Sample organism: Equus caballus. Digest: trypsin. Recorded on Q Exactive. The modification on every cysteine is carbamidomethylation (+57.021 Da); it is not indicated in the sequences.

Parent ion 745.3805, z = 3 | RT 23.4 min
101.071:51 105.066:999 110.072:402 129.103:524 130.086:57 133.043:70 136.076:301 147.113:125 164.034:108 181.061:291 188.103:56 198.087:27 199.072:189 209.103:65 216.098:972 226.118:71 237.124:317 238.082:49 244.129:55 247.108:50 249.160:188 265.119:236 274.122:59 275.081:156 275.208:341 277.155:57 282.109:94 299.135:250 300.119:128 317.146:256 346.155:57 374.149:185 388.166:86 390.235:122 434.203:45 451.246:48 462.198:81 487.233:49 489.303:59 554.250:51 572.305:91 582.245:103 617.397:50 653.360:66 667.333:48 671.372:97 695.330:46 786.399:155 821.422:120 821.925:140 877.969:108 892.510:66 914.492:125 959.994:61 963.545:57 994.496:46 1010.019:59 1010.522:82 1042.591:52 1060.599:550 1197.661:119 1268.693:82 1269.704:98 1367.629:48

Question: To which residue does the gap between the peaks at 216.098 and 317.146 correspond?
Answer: A gap of 101.048 fits threonine (T), residue mass 101.048.

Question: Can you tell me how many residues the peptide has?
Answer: 20 residues long.

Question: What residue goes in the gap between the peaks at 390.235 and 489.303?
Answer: The interval measures 99.068 and matches valine (V), residue mass 99.068.

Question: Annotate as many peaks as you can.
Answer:
ion	m/z
y1+ +K	147.113
y2+ +K	275.208
y3+ +D	390.235
y4+ +V	489.303
y5+ +K	617.397
y8+ +SST	892.510
y9+ +A	963.545
y10+ +P	1060.599
y11+ +H	1197.661
y12+ +A	1268.693
y15++ +CNV	821.422
y16++ +I	877.969
y18++ +TY	1010.019
b2+ +SQ	216.098
b3+ +T	317.146
y1-H2O+	129.103
y1-NH3+	130.086
y10-H2O+	1042.591
b2-H2O+	198.087
b2-NH3+	199.072
b3-H2O+	299.135
b3-NH3+	300.119
b4-H2O+	462.198
a2+	188.103
int AH	209.103
int TY-CO	237.124
int DK	244.129
int TY-H2O	247.108
int YI-CO	249.160
int TY	265.119
int IC	274.122
int CN	275.081
int YI	277.155
int CNV	374.149
int ICN	388.166
int ICNV	487.233
int PASSTK	572.305
imm Q	101.071
imm H	110.072
imm C(cam)	133.043
imm Y	136.076
y15++ 13C	821.925
y18++ 13C	1010.522
y12+ 13C	1269.704

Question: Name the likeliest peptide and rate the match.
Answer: SQTYICNVAHPASSTKVDKK
Posterior probability: 99%

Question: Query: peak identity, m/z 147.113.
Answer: m/z 147.113 is labelled y1+, which refers to the last residue (K), charge 1+.

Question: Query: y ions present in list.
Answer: y1, y2, y3, y4, y5, y8, y9, y10, y11, y12, y15, y16 and y18.

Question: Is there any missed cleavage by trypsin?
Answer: 2, on the C-terminal side of K16 and K19.